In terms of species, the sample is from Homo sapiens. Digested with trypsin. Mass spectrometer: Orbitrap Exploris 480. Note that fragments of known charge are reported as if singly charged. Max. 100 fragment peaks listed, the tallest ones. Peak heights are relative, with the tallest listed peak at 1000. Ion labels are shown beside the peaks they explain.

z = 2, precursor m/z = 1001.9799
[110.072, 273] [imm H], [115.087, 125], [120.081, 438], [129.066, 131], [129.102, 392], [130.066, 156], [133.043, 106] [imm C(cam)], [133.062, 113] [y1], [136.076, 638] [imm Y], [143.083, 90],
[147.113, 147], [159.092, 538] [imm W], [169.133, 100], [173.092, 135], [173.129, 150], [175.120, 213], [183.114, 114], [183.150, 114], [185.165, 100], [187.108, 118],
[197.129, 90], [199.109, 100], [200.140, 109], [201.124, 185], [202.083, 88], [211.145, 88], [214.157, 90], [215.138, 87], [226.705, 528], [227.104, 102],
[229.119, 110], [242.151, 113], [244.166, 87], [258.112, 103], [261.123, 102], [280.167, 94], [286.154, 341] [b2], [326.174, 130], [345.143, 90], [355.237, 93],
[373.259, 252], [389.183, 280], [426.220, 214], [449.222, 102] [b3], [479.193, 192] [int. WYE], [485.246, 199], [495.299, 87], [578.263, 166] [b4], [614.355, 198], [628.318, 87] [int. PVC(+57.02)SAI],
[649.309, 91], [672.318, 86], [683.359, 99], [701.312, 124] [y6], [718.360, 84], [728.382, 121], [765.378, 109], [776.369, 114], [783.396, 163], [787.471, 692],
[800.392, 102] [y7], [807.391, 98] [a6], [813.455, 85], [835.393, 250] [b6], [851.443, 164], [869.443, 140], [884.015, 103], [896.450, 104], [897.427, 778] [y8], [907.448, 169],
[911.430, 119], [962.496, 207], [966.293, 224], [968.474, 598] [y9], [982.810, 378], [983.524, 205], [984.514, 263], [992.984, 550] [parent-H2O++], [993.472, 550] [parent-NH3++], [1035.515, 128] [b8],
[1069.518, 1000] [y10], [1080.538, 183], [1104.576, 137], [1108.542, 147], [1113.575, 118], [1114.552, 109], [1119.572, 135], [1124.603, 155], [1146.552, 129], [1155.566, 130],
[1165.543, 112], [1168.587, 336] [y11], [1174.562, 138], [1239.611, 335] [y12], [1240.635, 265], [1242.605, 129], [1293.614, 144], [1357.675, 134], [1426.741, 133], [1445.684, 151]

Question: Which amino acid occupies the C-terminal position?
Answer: Asparagine (N).

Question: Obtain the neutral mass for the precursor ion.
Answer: M = (m/z − 1.00728) × 2 = 2001.945 Da.

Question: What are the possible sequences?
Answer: VWYEWAVTAPVC(+57.02)SAIHN
Confidence: almost certain

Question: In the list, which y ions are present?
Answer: y1, y6, y7, y8, y9, y10, y11 and y12.

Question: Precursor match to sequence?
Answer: Referenced to the computed m/z of 1001.9776, the error is +2.3 ppm.

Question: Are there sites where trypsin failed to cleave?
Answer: No site was missed.

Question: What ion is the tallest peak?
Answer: The peak at m/z 1069.518 is y10: the last 10 residues (TAPVCSAIHN), charge 1+.